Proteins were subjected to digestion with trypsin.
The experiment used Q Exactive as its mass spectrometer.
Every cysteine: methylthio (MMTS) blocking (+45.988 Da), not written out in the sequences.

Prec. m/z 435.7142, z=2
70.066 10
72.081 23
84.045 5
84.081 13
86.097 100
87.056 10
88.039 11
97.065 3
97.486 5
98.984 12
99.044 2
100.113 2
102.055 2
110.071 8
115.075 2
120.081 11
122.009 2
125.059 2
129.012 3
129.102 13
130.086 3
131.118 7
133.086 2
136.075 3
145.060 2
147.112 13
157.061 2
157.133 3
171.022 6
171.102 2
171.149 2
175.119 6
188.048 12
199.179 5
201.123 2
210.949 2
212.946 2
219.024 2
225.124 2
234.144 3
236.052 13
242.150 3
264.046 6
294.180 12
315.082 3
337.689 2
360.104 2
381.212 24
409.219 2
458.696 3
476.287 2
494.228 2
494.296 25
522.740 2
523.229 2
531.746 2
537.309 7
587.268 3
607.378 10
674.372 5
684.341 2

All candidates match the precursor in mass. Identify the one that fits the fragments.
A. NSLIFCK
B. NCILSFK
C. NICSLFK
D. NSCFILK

B; NCILSFK. How many b and y ions does each candidate match? 1 for A, 6 for B, 3 for C and 1 for D.

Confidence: 99%
Peaks accounted for: 147.112 (y1+ +K), 294.180 (y2+ +F), 381.212 (y3+ +S), 494.296 (y4+ +L), 607.378 (y5+ +I), 264.046 (b2+ +NC), 129.102 (y1-H2O+), 130.086 (y1-NH3+), 476.287 (y4-H2O+), 360.104 (b3-NH3+), 87.056 (a1+), 236.052 (a2+), 201.123 (LS internal), 84.081 (imm. K-NH3), 86.097 (imm. L/I), 120.081 (imm. F)